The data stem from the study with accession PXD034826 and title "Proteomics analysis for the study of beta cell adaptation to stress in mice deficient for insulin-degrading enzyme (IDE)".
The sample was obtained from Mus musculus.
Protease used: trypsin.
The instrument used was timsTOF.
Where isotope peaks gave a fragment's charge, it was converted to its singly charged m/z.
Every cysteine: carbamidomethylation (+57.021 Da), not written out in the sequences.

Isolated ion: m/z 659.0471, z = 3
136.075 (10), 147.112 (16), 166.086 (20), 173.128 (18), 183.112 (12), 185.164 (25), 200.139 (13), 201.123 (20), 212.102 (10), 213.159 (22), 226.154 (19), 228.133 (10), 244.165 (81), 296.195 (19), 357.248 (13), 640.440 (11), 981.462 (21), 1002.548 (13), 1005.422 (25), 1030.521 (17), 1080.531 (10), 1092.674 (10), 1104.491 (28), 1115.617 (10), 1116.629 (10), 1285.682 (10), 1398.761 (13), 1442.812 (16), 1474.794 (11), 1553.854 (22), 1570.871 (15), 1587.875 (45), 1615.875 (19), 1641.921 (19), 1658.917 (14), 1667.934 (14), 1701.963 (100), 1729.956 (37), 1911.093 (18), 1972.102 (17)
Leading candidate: ISIEGNIAAGKSTFVNILK
Conf.: possible
Labelled peaks:
147.112	y1
173.128	a2
183.112	b2-H2O
201.123	b2
244.165	y4^2
296.195	b3-H2O